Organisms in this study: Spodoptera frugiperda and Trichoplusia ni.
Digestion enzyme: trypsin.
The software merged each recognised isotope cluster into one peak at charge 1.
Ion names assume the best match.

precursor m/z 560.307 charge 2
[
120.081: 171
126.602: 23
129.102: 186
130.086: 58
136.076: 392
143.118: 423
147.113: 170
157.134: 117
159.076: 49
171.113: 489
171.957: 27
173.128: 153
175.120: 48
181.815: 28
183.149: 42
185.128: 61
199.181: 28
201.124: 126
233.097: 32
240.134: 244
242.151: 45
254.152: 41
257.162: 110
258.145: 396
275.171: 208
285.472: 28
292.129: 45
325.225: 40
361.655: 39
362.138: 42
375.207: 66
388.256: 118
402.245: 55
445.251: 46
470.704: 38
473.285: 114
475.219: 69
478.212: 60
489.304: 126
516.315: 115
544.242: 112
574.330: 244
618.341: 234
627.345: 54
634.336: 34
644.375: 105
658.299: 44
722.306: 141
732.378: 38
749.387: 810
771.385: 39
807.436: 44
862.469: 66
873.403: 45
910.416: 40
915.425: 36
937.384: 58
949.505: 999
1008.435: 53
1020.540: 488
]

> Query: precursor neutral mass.
The value is 1118.599 Da, the product of (m/z − 1.00728) and 2.

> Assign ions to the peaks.
y1-H2O: 129.10
y1-NH3: 130.09
a2: 143.12
y1: 147.11
internal AS: 159.08
b2: 171.11
internal SL-CO: 173.13
internal SL: 201.12
b3-H2O: 240.13
internal IQ: 242.15
y2-H2O: 257.16
b3: 258.15
y2: 275.17
internal MET: 362.14
y3: 388.26
internal LMET: 475.22
y4: 489.30
y5: 618.34
y6: 749.39
y7: 862.47
y8: 949.51
y9: 1020.54

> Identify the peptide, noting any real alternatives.
1. VASLMETIQK [confident, 99%]

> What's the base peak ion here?
You are looking at y8 at m/z 949.505, which corresponds to the last 8 residues (SLMETIQK), charge 1+.

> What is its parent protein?
Sulfiredoxin (LOC113494613, A0A7E5VKN7, Trichoplusia ni), residues 52 to 61.

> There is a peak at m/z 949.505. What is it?
At m/z 949.505: y8, corresponding to the last 8 residues (SLMETIQK), charge 1+.